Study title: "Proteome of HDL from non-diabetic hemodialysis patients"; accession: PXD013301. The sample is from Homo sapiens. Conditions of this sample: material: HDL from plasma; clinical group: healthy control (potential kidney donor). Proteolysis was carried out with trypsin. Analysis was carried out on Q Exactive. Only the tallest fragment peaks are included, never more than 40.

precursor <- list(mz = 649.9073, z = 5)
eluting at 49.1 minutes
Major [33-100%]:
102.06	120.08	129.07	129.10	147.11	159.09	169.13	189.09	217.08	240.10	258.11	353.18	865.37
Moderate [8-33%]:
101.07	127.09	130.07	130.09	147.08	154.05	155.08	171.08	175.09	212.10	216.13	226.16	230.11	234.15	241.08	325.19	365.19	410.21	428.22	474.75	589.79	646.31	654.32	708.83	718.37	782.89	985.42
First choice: EQLGPVTQEFWDNLEKETEGLRQEMSK with an aluminium ion in place of three protons (+23.958 Da) (unlocalised), 40%
Observed mass: 3244.500 Da
Peaks accounted for: 147.11 [y1] | 234.15 [y2] | 365.19 [y3] | 474.75 [y8++] | 589.79 [y10++] | 654.32 [y11++] | 718.37 [y12++] | 782.89 [y13++] | 258.11 [b2] | 428.22 [b4] | 129.10 [y1-H2O] | 130.09 [y1-NH3] | 216.13 [y2-H2O] | 240.10 [b2-H2O] | 353.18 [b3-H2O] | 410.21 [b4-H2O] | 102.06 [a1] | 230.11 [a2] | 646.31 [prec-H2O^5] | 127.09 [int(GP-CO)] | 155.08 [int(GP)] | 101.07 [imm. Q] | 120.08 [imm. F] | 159.09 [imm. W]